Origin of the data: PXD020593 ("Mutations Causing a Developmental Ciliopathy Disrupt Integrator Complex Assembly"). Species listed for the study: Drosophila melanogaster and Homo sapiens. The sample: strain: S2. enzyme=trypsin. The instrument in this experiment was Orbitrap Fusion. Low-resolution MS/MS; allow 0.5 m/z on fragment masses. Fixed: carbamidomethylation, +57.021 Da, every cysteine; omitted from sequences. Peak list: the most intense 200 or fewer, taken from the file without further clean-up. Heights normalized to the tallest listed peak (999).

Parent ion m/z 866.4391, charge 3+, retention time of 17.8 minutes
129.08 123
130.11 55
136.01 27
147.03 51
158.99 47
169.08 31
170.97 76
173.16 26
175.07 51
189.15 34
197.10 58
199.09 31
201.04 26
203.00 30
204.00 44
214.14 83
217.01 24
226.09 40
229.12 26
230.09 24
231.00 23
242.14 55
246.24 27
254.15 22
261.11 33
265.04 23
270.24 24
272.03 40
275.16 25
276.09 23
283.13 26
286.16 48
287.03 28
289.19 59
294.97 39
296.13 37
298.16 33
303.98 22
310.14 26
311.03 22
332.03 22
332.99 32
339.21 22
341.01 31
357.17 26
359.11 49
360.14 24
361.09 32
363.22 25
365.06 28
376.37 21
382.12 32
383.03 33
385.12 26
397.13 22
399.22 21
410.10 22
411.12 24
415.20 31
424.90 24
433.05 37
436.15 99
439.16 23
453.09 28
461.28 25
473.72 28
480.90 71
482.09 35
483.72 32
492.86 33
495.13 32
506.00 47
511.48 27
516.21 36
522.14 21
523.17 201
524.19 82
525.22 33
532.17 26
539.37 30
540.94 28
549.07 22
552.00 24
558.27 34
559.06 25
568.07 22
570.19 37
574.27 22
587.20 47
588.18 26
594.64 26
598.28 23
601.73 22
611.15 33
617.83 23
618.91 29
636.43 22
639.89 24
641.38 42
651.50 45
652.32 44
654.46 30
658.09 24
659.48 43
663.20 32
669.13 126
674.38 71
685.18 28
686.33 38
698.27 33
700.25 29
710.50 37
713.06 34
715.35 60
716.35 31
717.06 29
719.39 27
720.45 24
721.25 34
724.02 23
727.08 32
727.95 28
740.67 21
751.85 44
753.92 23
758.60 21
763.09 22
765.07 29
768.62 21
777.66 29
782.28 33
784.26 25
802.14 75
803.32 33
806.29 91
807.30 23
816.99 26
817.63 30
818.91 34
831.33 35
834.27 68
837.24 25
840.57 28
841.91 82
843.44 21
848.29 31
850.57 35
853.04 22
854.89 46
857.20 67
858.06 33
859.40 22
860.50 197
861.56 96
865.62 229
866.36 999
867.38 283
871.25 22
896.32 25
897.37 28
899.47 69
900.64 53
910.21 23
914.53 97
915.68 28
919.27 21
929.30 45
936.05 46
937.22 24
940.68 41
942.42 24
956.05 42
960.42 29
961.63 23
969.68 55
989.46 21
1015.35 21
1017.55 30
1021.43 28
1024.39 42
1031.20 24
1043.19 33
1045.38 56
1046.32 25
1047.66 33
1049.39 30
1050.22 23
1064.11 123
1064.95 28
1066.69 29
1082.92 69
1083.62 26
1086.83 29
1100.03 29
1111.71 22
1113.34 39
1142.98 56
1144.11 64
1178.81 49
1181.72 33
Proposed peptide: QIASASEIDAPQDTQKPTENNIVK
Estimated confidence: 0.99
Formula: C109H181N31O42 | Theoretical neutral mass: 2596.2980 Da | Share of listed intensity explained: 13% | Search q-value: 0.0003 | Protein: RE33981p (anon-EST:Posey268, Q9W5T4) | Position in protein: 576-599 | Species: Drosophila melanogaster | Observed mass: 2596.295 Da | Order taken from the database: Q1-I2, A3-A5, Q12-K16, P17-I22
Fragment annotation: 129.08 (y(1)-H2O); 147.03 (y(1)); 214.14 (a(2)); 242.14 (b(2)); 246.24 (y(2)); 558.27 (b(6)); 806.29 (y(14)++); 841.91 (y(15)++); 860.50 (precursor-H2O+++); 899.47 (y(16)++); 914.53 (y(8)); 915.68 (y(8) 13C); 956.05 (y(17)++); 1064.11 (y(19)++); 1083.62 (b(11)); 1178.81 (y(22)++)